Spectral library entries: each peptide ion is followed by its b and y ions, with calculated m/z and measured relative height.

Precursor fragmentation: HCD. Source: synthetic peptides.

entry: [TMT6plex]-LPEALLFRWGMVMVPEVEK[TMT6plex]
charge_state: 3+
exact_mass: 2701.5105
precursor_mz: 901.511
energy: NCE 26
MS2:
Masse 1873.043 Int. 30 "b(14)+"; Masse 1533.801 Int. 20 "y(11)+"; Masse 1347.721 Int. 20 "y(10)+"; Masse 1180.639 Int. 1000 "y(18)++"; Masse 1164.128 Int. 60 "b(18)++"; Masse 1159.659 Int. 20 "y(8)+"; Masse 1132.113 Int. 20 "y(17)++"; Masse 1099.607 Int. 20 "b(17)++"; Masse 1067.591 Int. 90 "y(16)++"; Masse 1060.591 Int. 40 "y(7)+"
Masse 1050.073 Int. 70 "b(16)++"; Masse 1032.073 Int. 30 "y(15)++"; Masse 985.552 Int. 10 "b(15)++"; Masse 975.531 Int. 20 "y(14)++"; Masse 937.025 Int. 290 "b(14)++"; Masse 929.551 Int. 60 "y(6)+"; Masse 918.989 Int. 40 "y(13)++"; Masse 887.491 Int. 160 "b(13)++"; Masse 866.555 Int. 30 "b(6)+"; Masse 830.482 Int. 420 "y(5)+"
Masse 821.971 Int. 50 "b(12)++"; Masse 772.436 Int. 30 "b(11)++"; Masse 753.471 Int. 20 "b(5)+"; Masse 733.429 Int. 10 "y(4)+"; Masse 640.387 Int. 10 "b(4)+"; Masse 604.387 Int. 80 "y(3)+"; Masse 585.366 Int. 50 "b(8)++"; Masse 569.350 Int. 50 "b(3)+"; Masse 505.318 Int. 50 "y(2)+"; Masse 415.745 Int. 90 "y(5)++"
Masse 376.276 Int. 110 "y(1)+"; Masse 343.254 Int. 490 "b(1)+"

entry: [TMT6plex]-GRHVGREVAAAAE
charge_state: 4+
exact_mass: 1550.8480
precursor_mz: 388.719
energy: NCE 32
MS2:
Masse 667.386 Int. 170 "b(11)++"; Masse 631.868 Int. 610 "b(10)++"; Masse 596.349 Int. 350 "b(9)++"; Masse 560.831 Int. 90 "b(8)++"; Masse 511.296 Int. 50 "b(7)++"; Masse 468.939 Int. 60 "b(12)+++"; Masse 446.775 Int. 50 "b(6)++"; Masse 445.260 Int. 510 "b(11)+++"; Masse 443.293 Int. 40 "b(2)+"; Masse 421.581 Int. 1000 "b(10)+++"
Masse 397.902 Int. 510 "b(9)+++"; Masse 374.223 Int. 120 "b(8)+++"; Masse 368.724 Int. 10 "b(5)++"; Masse 341.200 Int. 180 "b(7)+++"; Masse 340.214 Int. 10 "b(4)++"; Masse 298.186 Int. 50 "b(6)+++"; Masse 290.679 Int. 10 "b(3)++"; Masse 222.150 Int. 90 "b(2)++"; Masse 219.098 Int. 100 "y(2)+"; Masse 148.060 Int. 750 "y(1)+"

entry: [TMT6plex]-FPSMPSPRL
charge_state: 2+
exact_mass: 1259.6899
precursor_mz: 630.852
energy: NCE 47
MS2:
Masse 884.466 Int. 411 "y(8)+"; Masse 876.449 Int. 55 "b(6)+"; Masse 787.413 Int. 96 "y(7)+"; Masse 700.381 Int. 55 "y(6)+"; Masse 692.364 Int. 466 "b(4)+"; Masse 569.341 Int. 260 "y(5)+"; Masse 561.323 Int. 822 "b(3)+"; Masse 474.291 Int. 96 "b(2)+"; Masse 385.256 Int. 247 "y(3)+"; Masse 377.239 Int. 1000 "b(1)+"

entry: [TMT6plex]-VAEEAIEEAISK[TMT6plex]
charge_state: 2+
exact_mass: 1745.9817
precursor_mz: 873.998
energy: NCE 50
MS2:
Masse 1100.567 Int. 30 "b(8)+"; Masse 971.525 Int. 90 "b(7)+"; Masse 905.514 Int. 10 "y(6)+"; Masse 842.482 Int. 100 "b(6)+"; Masse 776.472 Int. 20 "y(5)+"; Masse 729.398 Int. 500 "b(5)+"; Masse 658.361 Int. 900 "b(4)+"; Masse 647.429 Int. 50 "y(4)+"; Masse 576.392 Int. 60 "y(3)+"; Masse 529.318 Int. 740 "b(3)+"
Masse 463.308 Int. 280 "y(2)+"; Masse 400.276 Int. 610 "b(2)+"; Masse 376.276 Int. 230 "y(1)+"; Masse 329.239 Int. 1000 "b(1)+"

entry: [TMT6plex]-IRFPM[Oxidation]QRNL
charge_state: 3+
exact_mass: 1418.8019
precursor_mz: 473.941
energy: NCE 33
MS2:
Masse 774.393 Int. 250 "y(6)+"; Masse 677.340 Int. 125 "y(5)+"; Masse 530.305 Int. 500 "y(4)+"; Masse 509.789 Int. 125 "b(6)++"; Masse 445.760 Int. 125 "b(5)++"; Masse 402.246 Int. 125 "y(3)+"; Masse 387.700 Int. 250 "y(6)++"; Masse 343.254 Int. 250 "b(1)+"; Masse 323.716 Int. 250 "b(3)++"; Masse 250.181 Int. 1000 "b(2)++"
Masse 132.102 Int. 250 "y(1)+"